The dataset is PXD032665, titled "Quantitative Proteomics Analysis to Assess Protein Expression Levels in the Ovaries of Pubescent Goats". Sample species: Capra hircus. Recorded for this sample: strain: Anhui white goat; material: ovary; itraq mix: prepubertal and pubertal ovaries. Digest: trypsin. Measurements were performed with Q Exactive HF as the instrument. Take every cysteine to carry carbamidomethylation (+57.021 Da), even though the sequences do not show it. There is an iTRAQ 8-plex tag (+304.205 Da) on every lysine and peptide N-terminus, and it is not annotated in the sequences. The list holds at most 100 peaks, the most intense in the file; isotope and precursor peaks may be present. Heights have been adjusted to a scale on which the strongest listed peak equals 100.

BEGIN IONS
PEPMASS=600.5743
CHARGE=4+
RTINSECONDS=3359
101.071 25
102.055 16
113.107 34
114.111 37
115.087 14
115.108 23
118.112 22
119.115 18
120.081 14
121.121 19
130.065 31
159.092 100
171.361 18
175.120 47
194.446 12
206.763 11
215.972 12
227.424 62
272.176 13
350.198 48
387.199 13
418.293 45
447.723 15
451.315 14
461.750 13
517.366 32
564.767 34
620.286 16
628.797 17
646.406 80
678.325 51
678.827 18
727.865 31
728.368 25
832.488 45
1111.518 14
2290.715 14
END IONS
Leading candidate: LVEWIVVQCGPDVGRPDR (99%)
Modified residues: only the fixed ones
Calculated monoisotopic mass: 2398.2734 Da
Precursor error: -2.2 ppm
Intensity explained: 77%
Cleavages seen: 11 of 17
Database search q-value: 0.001
Residues the ladder does not order: C9-D12, V13-R15, P16-D17
Labelled peaks: 175.120 (y1 +R) | 387.199 (y3 +PD) | 350.198 (y6^2+ +VGR) | 564.767 (y10^2+) | 628.797 (y11^2+ +Q) | 678.325 (y12^2+ +V) | 727.865 (y13^2+ +V) | 418.293 (b1 +L) | 517.366 (b2 +V) | 646.406 (b3 +E) | 832.488 (b4 +W) | 447.723 (y8-17^2+) | 620.286 (y11-17^2+) | 101.071 (Imm-Q) | 102.055 (Imm-E) | 159.092 (Imm-W) | 113.107 (tag reporter) | 114.111 (tag reporter) | 115.108 (tag reporter) | 118.112 (tag reporter) | 119.115 (tag reporter) | 121.121 (tag reporter) | 678.827 (y12^2+ 13C) | 728.368 (y13^2+ 13C)